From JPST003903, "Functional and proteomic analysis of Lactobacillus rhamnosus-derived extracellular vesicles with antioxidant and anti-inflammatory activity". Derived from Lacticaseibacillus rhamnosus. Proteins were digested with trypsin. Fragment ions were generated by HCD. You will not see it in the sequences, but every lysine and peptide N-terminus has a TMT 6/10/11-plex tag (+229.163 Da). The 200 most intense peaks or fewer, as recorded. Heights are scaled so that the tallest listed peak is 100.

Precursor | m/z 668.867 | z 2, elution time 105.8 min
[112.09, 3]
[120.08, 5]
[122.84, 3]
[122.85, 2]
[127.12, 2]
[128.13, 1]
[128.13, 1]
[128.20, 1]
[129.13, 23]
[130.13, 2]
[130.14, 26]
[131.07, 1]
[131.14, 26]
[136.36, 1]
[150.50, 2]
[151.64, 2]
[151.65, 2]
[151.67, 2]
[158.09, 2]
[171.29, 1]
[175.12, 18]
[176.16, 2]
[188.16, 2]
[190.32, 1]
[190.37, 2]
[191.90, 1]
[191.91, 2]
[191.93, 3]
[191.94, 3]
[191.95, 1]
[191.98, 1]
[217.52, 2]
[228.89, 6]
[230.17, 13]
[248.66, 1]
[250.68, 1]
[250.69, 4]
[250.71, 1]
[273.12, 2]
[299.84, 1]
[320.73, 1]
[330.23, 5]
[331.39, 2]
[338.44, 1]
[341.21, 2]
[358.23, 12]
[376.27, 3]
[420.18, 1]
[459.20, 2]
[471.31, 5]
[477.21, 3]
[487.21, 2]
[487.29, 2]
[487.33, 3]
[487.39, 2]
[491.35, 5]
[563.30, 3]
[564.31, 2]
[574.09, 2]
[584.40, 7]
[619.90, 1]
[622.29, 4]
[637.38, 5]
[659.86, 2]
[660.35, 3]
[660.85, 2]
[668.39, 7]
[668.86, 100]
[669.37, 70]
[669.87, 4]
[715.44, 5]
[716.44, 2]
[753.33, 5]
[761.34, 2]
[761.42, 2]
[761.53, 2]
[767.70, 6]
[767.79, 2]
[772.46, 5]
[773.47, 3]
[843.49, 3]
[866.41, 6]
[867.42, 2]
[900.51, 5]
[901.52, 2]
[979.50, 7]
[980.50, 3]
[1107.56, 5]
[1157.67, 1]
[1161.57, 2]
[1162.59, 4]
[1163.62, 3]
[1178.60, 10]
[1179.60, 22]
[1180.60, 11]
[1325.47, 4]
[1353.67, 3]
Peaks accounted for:
175.12	y1+
622.29	y6+
753.33	y7+
866.41	y8+
979.50	y9+
358.23	b1+
471.31	b2+
584.40	b3+
715.44	b4+
772.46	b5+
843.49	b6+
900.51	b7+
158.09	y1-NH3+
273.12	y2-NH3+
420.18	y3-NH3+
477.21	y4-NH3+
330.23	a1+
659.86	precursor-H2O++
660.35	precursor-NH3++
668.86	precursor++
112.09	Imm-R-NH3
120.08	Imm-F
230.17	cleaved tag
127.12	tag reporter
128.13	tag reporter
128.13	tag reporter
129.13	tag reporter
130.13	tag reporter
130.14	tag reporter
131.14	tag reporter
660.85	precursor-NH3++ M+1
669.37	precursor++ M+1
669.87	precursor++ M+2
716.44	b4+ M+1
773.47	b5+ M+1
867.42	y8+ M+1
901.52	b7+ M+1
Candidate peptides:
* QLLMGAGFDR, 0.99
Molecular formula: C56[13C]4H98N15[15N]O16S
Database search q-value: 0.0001
Source protein: Aspartate--tRNA ligase (aspS, A0AAP7KKA4)
Taxon: Lacticaseibacillus rhamnosus